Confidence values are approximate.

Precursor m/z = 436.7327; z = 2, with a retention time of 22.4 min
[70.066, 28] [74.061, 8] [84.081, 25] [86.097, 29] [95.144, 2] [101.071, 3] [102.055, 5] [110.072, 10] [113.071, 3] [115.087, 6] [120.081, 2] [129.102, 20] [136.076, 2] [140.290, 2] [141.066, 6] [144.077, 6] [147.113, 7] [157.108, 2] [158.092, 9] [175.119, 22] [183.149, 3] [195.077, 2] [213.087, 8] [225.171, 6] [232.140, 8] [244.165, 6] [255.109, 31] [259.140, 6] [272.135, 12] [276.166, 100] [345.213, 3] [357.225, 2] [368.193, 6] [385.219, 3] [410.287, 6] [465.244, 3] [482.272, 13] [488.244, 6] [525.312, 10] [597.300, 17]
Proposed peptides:
  DRLPDTR, 98%
Calculated monoisotopic mass: 871.4512 Da; Explained intensity: 68%; Bonds covered: 5 of 6; Source protein: Large subunit GTPase 1 (LSG1, P53145); Organism: Saccharomyces cerevisiae; Termini: one end was not made by the enzyme
Assignments:
P immonium: 70.066
T immonium: 74.061
L/I immonium: 86.097
y1-H2O: 157.108
y1-NH3: 158.092
y1: 175.119
int. PD: 213.087
b2-NH3: 255.109
y2-NH3: 259.140
b2: 272.135
y2: 276.166
a3: 357.225
b3-NH3: 368.193
b3: 385.219
b4-NH3: 465.244
b4: 482.272
y4: 488.244
b5: 597.300

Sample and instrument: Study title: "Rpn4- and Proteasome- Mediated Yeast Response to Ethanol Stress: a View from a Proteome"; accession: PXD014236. The sample is from Saccharomyces cerevisiae. Sample conditions: medium: YPD. The proteins were cleaved with trypsin. Mass spectrometer: Q Exactive HF.